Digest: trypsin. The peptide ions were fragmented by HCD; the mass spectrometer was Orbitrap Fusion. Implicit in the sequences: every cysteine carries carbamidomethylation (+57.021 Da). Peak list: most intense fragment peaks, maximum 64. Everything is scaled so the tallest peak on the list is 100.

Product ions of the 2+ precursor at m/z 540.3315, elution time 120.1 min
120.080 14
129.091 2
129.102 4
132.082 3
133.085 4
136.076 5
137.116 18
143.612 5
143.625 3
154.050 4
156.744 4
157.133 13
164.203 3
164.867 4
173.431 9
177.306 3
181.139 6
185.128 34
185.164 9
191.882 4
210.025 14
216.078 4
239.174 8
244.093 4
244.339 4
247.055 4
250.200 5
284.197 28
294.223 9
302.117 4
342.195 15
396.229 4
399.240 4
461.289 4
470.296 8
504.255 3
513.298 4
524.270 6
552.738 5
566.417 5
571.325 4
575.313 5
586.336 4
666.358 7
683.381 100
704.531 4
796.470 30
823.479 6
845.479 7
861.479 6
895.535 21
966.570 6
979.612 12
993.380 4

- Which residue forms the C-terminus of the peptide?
  R = arginine.

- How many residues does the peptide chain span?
  9 residues long.

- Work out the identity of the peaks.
  181.139 y1+ +R[Label:13C(6)]
294.223 y2+ +L
586.336 y4+ +YE
683.381 y5+ +P
342.195 y5++
796.470 y6+ +L
895.535 y7+ +V
966.570 y8+ +A
185.128 b2+ +LA
284.197 b3+ +V
666.358 y5-NH3+
157.133 a2+
136.076 Imm-Y

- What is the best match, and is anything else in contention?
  {"LAVLPYELR[Label:13C(6)]": "99%"}

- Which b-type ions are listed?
  b2 and b3.

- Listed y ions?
  y1, y2, y4, y5, y6, y7 and y8.